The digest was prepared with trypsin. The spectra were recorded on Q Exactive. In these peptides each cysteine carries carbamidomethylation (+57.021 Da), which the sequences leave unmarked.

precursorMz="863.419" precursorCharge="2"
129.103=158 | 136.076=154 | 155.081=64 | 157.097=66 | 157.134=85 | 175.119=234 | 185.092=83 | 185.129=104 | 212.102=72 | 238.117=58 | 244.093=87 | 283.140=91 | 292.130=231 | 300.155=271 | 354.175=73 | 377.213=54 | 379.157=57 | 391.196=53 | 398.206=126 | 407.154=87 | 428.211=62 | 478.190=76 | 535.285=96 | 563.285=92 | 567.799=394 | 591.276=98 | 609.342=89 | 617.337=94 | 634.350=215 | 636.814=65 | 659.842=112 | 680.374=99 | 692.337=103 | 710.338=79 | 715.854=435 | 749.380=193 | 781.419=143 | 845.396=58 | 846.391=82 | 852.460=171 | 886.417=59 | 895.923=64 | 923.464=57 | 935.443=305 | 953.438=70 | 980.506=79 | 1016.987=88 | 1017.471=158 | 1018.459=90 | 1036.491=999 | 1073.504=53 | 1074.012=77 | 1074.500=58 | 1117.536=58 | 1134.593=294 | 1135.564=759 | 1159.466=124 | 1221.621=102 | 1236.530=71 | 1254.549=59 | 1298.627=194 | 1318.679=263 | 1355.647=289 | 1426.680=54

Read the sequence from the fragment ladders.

The neutral mass of the precursor (m/z 863.419, 2+) is 1724.823 Da.

Reading from the C-terminal end, the y series starts at water plus a proton (19.018):
y1 175.119: +156.101 = R
y3 377.213: +202.094 = possibly A + M, or T + T
y5 535.285: +158.072 = possibly A + S, or G + T
y6 634.350: +99.065 = V
y7 749.380: +115.030 = D
y? 935.443: +186.063 = possibly W, or A + D, or E + G
y? 1036.491: +101.048 = T
y? 1135.564: +99.073 = V
y? 1298.627: +163.063 = Y
y? 1355.647: +57.020 = G
y? 1426.680: +71.033 = A
Delta (MH+ - last y): 299.15 = possibly L/I + W

b series, read from the N-terminus, beginning at a proton (1.007):
b2 185.129: +184.122 = possibly A + L/I
b3 300.155: +115.026 = D
b? 428.211: +128.056 = possibly Q, or A + G
b? 591.276: +163.065 = Y

These singly charged ions give only part of the sequence: [184.122 Da]DAGYVT[186.063 Da]DV[158.072 Da][202.094 Da]R.

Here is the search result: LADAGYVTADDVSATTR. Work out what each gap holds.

- LA: calculated 184.121, observed 184.122
- AD: calculated 186.064, observed 186.063
- SA: calculated 158.069, observed 158.072
- TT: calculated 202.095, observed 202.094
Its calculated mass is 1724.822 Da, and the precursor gives 1724.823.

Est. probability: 99%
Assigned peaks:
136.08 imm(Y)
157.13 a2
175.12 y1
185.13 b2
244.09 internal DAG
292.13 internal AGY
300.16 b3
377.21 y3
391.20 internal AGYV
407.15 internal DAGY
428.21 b5
535.29 y5
563.29 a6
591.28 b6
634.35 y6
749.38 y7
846.39 y8-H2O
935.44 y9
1036.49 y10
1117.54 y11-H2O
1135.56 y11
1298.63 y12
1355.65 y13
1426.68 y14